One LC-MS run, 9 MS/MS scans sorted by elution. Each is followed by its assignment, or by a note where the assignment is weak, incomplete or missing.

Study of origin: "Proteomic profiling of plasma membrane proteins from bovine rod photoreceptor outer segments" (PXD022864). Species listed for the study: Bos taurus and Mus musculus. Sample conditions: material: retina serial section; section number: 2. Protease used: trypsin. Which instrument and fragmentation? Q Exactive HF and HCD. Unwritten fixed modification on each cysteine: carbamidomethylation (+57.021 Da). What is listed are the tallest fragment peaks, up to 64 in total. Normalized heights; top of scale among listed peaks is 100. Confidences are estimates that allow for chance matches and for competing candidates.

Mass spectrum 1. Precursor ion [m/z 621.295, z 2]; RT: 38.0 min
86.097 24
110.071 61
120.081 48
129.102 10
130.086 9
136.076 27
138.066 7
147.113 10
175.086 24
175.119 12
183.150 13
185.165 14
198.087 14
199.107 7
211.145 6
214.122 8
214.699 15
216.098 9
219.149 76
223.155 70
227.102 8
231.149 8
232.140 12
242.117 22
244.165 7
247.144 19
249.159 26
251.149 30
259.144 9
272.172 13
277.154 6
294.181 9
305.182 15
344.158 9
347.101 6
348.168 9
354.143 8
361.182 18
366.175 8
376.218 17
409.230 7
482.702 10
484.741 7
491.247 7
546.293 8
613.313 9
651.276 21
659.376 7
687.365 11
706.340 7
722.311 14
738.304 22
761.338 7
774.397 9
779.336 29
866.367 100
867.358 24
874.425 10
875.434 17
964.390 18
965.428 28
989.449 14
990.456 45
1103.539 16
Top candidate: none found
Part of the spectrum fits: HIDLVEGDEGR (2+), giving y1 175.119 | y2 232.140 | b2 251.149 | y3 361.182 | b3 366.175 | y7 761.338 | y8 874.425 | y9 989.449

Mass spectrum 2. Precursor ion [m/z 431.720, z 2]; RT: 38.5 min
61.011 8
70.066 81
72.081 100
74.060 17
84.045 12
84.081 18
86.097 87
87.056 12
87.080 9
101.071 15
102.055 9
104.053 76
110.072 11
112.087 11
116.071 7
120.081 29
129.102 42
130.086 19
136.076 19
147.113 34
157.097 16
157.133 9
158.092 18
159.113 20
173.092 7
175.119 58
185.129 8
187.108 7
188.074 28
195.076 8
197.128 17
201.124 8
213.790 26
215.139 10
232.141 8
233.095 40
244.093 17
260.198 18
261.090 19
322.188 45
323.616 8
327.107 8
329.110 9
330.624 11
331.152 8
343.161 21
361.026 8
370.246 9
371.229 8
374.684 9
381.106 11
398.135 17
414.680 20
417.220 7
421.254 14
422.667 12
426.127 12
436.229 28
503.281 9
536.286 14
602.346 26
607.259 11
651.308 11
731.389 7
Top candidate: MEVDQLK
Est. probability: 99%
Other candidates: none
Fragment ions: y1 147.113 | y2 260.198 | y4 503.281 | y5 602.346 | y6 731.389 | b2 261.090 | y1-H2O 129.102 | y1-NH3 130.086 | y3-H2O 370.246 | y3-NH3 371.229 | a2 233.095 | internal VDQ 343.161 | imm. V 72.081 | imm. E-H2O 84.045 | imm. K-NH3 84.081 | imm. L/I 86.097 | imm. Q 101.071 | imm. E 102.055 | imm. M 104.053

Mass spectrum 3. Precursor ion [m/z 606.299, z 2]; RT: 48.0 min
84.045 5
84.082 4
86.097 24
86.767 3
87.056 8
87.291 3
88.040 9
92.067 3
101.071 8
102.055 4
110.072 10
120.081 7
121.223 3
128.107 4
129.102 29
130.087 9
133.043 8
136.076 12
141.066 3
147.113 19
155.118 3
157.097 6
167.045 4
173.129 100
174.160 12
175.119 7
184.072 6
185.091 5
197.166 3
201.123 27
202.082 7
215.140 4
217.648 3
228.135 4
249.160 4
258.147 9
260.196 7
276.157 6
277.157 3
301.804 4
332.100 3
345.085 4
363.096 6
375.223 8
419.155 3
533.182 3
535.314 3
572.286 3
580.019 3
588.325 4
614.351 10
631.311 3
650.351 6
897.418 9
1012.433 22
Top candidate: not identified

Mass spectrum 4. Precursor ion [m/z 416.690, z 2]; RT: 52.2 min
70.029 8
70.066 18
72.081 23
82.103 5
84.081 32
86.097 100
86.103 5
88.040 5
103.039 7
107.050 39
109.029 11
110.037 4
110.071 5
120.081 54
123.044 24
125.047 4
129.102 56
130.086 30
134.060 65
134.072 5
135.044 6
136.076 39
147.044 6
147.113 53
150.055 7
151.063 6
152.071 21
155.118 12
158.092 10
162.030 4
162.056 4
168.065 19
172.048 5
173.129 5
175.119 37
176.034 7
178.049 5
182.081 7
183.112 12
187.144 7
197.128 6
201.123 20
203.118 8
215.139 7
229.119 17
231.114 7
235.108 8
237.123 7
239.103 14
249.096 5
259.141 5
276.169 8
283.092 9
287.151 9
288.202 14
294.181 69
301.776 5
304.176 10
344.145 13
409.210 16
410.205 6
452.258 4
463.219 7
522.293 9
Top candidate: not identified

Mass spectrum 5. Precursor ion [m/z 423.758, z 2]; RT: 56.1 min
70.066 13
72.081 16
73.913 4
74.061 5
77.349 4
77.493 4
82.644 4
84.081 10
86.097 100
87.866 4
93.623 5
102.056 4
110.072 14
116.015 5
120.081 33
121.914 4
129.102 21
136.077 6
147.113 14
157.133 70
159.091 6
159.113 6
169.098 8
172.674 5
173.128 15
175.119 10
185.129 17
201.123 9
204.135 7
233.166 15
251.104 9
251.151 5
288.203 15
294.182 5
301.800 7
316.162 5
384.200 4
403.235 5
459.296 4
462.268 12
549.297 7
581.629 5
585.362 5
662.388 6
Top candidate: none found

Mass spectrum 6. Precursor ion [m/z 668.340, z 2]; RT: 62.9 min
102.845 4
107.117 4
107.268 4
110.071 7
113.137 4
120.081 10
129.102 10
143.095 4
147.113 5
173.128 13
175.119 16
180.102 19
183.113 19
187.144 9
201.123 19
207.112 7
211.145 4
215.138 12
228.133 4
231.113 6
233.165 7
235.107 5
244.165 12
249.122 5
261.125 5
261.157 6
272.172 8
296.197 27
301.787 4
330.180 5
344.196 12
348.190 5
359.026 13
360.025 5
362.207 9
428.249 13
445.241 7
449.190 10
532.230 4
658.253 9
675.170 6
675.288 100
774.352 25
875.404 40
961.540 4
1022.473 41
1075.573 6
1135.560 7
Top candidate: LTVFTVPENCR
Est. probability: 99%
Other candidates: none
Fragment ions: y1 175.119 | y3 449.190 | y5 675.288 | y6 774.352 | y7 875.404 | y8 1022.473 | b2 215.138 | y5-NH3 658.253 | b3-H2O 296.197 | a2 187.144 | internal TV-CO 173.128 | internal TV-H2O 183.113 | internal TV 201.123 | internal FT-H2O 231.113 | internal FT 249.122 | internal TVF-H2O 330.180 | internal TVF 348.190 | internal FTVP 445.241 | imm. F 120.081

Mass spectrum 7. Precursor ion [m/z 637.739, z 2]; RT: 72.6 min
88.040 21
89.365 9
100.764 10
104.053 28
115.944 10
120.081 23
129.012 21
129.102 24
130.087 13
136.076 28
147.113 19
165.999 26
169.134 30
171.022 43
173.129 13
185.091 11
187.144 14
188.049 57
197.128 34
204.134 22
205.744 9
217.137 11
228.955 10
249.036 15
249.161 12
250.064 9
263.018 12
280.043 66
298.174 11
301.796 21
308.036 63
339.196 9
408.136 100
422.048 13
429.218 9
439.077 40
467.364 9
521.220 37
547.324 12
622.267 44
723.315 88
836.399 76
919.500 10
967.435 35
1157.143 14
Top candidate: unassigned

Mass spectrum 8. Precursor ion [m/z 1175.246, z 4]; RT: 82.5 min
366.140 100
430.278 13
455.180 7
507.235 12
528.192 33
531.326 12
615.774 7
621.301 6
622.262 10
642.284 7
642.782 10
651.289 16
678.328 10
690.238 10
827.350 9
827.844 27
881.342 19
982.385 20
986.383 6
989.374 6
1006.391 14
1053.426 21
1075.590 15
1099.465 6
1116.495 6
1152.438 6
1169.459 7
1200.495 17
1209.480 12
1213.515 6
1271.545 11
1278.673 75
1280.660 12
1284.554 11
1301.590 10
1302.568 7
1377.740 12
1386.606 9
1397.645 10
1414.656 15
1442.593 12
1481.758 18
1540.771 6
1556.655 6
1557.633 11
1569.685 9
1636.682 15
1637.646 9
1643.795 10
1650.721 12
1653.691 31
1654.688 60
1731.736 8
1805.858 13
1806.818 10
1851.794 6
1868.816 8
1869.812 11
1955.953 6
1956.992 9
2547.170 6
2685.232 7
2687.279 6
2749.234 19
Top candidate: unassigned
Part of the spectrum fits: QTFTGHESDINAICFFPNGNAFATGSDDATCR (3+), giving y4 507.235 | y5 622.262 | y8 881.342 | y9 982.385 | y10 1053.426 | b10 1116.495 | y11 1200.495 | b13 1414.656 | y14 1442.593 | y16 1653.691 | b16 1868.816

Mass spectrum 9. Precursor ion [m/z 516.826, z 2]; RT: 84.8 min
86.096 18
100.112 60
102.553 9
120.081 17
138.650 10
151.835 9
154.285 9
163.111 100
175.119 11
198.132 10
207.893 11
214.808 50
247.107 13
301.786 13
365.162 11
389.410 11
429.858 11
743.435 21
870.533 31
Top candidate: unidentified